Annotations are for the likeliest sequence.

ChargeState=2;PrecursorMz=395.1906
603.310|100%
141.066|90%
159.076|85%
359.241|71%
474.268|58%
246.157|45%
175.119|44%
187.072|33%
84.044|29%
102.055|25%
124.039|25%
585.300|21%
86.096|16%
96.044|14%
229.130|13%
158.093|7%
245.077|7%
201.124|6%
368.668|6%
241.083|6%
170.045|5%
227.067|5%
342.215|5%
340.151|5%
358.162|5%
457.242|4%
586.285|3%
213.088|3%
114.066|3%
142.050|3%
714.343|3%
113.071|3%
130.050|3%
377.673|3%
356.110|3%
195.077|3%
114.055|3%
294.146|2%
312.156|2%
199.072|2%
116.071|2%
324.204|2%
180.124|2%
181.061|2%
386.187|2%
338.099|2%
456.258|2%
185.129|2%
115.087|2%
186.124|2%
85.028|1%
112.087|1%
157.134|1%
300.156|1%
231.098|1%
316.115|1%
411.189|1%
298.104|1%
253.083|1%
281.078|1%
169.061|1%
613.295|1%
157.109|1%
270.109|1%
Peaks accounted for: y5 at 603.310, a2 at 159.076, y3 at 359.241, y4 at 474.268, y2 at 246.157, y1 at 175.119, b2 at 187.072, Imm-E-H2O at 84.044, Imm-E at 102.055, y5-H2O at 585.300, Imm-L/I at 86.096, y2-NH3 at 229.130, y1-NH3 at 158.093, internal ED at 245.077, internal ED-H2O at 227.067, y3-NH3 at 342.215, internal EDL-H2O at 340.151, internal EDL at 358.162, y4-NH3 at 457.242, y5-NH3 at 586.285, y6-H2O at 714.343, precursor-H2O^2+ at 386.187, y4-H2O at 456.258, internal LA at 185.129, Imm-R-NH3 at 112.087, internal LA-CO at 157.134, internal DLA at 300.156, b3 at 316.115, b3-H2O at 298.104, b2-H2O at 169.061, y1-H2O at 157.109
Ranking:
1) GEEDLAR (very strong)
Monoisotopic mass: 788.3664 Da | Bond coverage: 5 of 6 | Source protein: Membrane-associated protein VIPP1, chloroplastic (VIPP1, Q03943)

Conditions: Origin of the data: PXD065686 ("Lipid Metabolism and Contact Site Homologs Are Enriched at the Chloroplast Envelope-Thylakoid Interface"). The sample material stems from Lathyrus oleraceus. Experimental condition: material: chloroplast membrane fraction; extract: sucrose gradient membrane fraction, in-gel tryptic digest. Digestion: trypsin. The instrument was Orbitrap Eclipse.